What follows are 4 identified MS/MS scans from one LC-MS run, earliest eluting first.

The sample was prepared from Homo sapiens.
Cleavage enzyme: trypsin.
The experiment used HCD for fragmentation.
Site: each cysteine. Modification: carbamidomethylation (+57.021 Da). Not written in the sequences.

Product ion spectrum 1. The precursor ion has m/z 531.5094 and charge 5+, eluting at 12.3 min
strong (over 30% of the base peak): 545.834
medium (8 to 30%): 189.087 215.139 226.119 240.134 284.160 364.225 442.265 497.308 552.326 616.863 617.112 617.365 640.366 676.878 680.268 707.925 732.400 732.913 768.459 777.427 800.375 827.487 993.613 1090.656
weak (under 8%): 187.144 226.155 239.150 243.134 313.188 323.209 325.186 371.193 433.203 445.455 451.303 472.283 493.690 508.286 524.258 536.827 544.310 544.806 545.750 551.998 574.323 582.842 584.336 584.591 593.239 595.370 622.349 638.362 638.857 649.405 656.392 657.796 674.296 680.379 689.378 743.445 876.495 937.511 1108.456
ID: STLEQKPSKPAAPQVPPKKPTPPTK with an M+1 precursor
Chance of being right: 90%
Cleavages seen: 10 of 24
Protein match: CD2-associated protein (CD2AP, Q9Y5K6)
Position in protein: 373-397
Peak assignments: {"187.144": "TL-CO internal", "189.087": "b2", "215.139": "TL internal", "226.119": "PQ internal", "226.155": "KP internal", "240.134": "PAA internal", "243.134": "LE internal", "284.160": "b3-H2O", "313.188": "KPS internal", "323.209": "PPK internal", "325.186": "PQV internal", "364.225": "y10³⁺", "371.193": "LEQ internal", "442.265": "y4", "451.303": "PPKK internal", "472.283": "y13³⁺", "493.690": "y23⁵⁺", "497.308": "y9²⁺", "536.827": "y10-H2O²⁺", "545.834": "y10²⁺", "551.998": "y16³⁺", "595.370": "y11²⁺", "622.349": "y6-H2O", "640.366": "y6", "649.405": "PPKKPT internal", "707.925": "y13²⁺", "732.400": "b14²⁺", "743.445": "y14²⁺", "768.459": "y7", "827.487": "y16²⁺", "993.613": "y9", "1090.656": "y10"}

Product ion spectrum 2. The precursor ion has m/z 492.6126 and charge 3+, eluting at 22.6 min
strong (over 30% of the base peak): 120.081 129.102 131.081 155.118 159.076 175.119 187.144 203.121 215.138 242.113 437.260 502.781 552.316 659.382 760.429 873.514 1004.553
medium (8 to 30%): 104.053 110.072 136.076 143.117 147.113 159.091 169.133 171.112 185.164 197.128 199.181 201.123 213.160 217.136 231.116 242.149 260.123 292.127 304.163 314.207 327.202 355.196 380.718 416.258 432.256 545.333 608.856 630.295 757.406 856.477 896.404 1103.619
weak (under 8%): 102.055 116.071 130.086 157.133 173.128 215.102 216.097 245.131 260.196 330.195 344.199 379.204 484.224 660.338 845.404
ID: SATIVMLTNLKER
Chance of being right: 99%
Cleavages seen: 10 of 12
Protein match: Receptor-type tyrosine-protein phosphatase epsilon (PTPRE, P23469)
Position in protein: 227-239
Peak assignments: {"102.055": "immonium E", "104.053": "immonium M", "131.081": "a2", "159.076": "b2", "175.119": "y1", "185.164": "IV-CO internal", "187.144": "TI-CO internal", "197.128": "TI-H2O internal", "203.121": "VM-CO internal", "213.160": "IV internal", "215.138": "TI internal", "216.097": "TN internal", "217.136": "ML-CO internal", "231.116": "VM internal", "242.113": "b3-H2O", "245.131": "ML internal", "260.123": "b3", "304.163": "y2", "314.207": "TIV internal", "330.195": "y5²⁺", "344.199": "IVM internal", "355.196": "b4-H2O", "380.718": "y6²⁺", "432.256": "y3", "437.260": "y7²⁺", "502.781": "y8²⁺", "552.316": "y9²⁺", "608.856": "y10²⁺", "659.382": "y5", "760.429": "y6", "873.514": "y7", "1004.553": "y8", "1103.619": "y9"}

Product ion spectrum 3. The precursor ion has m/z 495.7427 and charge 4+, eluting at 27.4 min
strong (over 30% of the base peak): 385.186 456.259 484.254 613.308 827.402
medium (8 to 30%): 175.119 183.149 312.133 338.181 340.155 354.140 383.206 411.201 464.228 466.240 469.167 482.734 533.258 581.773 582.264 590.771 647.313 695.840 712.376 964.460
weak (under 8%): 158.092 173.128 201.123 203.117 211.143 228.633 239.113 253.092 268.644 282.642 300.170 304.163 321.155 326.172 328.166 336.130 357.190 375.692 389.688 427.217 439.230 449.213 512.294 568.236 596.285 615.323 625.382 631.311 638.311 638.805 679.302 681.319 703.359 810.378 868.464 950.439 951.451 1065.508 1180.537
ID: (+42.01)-M(+15.99)FPGVPLDTHDVFQYR
Chance of being right: 90%
Cleavages seen: 11 of 15
Protein match: Matrix metalloproteinase-9 (MMP9, P14780)
Position in protein: 653-668
Peak assignments: {"158.092": "y1-NH3", "175.119": "y1", "183.149": "PL-CO internal", "211.143": "PL internal", "239.113": "TH internal", "253.092": "HD internal", "321.155": "y2-NH3", "326.172": "PLD internal", "336.130": "DTH-H2O internal", "338.181": "y2", "354.140": "DTH internal", "427.217": "PLDT internal", "449.213": "y3-NH3", "464.228": "y11³⁺", "466.240": "y3", "469.167": "DTHD internal", "482.734": "y7²⁺", "533.258": "y8²⁺", "590.771": "y9²⁺", "596.285": "y4-NH3", "613.308": "y4", "638.311": "y10-H2O²⁺", "638.805": "y10-NH3²⁺", "647.313": "y10²⁺", "679.302": "PLDTHD internal", "695.840": "y11²⁺", "712.376": "y5", "810.378": "y6-NH3", "827.402": "y6", "964.460": "y7", "1065.508": "y8", "1180.537": "y9"}

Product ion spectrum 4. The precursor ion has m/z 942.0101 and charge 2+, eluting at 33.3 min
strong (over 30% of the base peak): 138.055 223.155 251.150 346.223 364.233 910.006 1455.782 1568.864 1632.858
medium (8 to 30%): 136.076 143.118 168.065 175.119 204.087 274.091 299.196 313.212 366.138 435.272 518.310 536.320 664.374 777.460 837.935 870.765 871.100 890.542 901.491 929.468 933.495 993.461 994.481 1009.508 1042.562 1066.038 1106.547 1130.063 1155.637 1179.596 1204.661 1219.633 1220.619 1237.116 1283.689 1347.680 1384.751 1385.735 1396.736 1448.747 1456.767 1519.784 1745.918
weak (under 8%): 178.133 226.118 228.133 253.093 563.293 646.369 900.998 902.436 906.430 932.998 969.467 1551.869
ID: HLIATQLLSNLEDIM(+15.99)R
Chance of being right: 99%
Cleavages seen: 11 of 15
Protein match: Adhesion G protein-coupled receptor E5 (ADGRE5, P48960)
Position in protein: 324-339
Peak assignments: {"175.119": "y1", "223.155": "a2", "228.133": "NL internal", "251.150": "b2", "346.223": "b3-H2O", "364.233": "b3", "435.272": "b4", "518.310": "b5-H2O", "536.320": "b5", "646.369": "b6-H2O", "664.374": "b6", "777.460": "b7", "890.542": "b8", "906.430": "y7", "910.006": "precursor-CH4SO²⁺", "929.468": "y8-CH4SO", "932.998": "precursor-H2O²⁺", "933.495": "precursor-NH3²⁺", "993.461": "y8", "1106.547": "y9", "1155.637": "y10-CH4SO", "1219.633": "y10", "1283.689": "y11-CH4SO", "1347.680": "y11", "1448.747": "b13", "1455.782": "y13-CH4SO", "1519.784": "y13", "1568.864": "y14-CH4SO", "1632.858": "y14", "1745.918": "y15"}